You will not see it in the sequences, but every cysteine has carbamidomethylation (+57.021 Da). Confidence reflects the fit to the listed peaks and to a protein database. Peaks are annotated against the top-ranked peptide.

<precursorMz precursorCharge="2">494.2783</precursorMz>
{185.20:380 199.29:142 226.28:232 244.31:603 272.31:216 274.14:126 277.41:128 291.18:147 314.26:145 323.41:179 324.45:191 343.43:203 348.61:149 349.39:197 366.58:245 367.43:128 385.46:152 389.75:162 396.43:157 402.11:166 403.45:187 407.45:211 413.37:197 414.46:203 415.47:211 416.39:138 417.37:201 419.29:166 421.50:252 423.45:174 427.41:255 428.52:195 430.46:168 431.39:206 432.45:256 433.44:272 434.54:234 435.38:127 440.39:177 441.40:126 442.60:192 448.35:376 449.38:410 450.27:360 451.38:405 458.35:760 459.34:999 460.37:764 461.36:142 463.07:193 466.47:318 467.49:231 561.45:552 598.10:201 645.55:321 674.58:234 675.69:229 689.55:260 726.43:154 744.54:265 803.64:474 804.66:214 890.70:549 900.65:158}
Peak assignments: 244.31 (y2), 561.45 (y5), 890.70 (y8), 803.64 (y7), 185.20 (b2), 645.55 (b6), 744.54 (b7), 427.41 (b4), 674.58 (y6), 226.28 (y2-H2O), 804.66 (y7 iso1), 414.46 (y4), 343.43 (y3), 314.26 (b3)
Top candidate: PSEIFAVPK
Certainty: secure
Calculated mass: 986.5437 Da
Bonds covered: 7 of 8
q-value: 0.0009
From protein: Protein timeless (tim, P49021)
Protein positions: 1181-1189
Neutral mass: 986.542 Da
Cleavage: one end was not made by the enzyme
Order taken from the database: P8-K9

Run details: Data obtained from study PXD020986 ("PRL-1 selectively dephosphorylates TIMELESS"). Taxon: Drosophila melanogaster. Conditions of this sample: strain: S2; material: cells, immunoprecipitated gel band. The peptides come from proteins digested with trypsin. Mass spectrometer LTQ Orbitrap Elite, fragmentation CID. Fragment masses are of low resolution, good to about 0.5 m/z.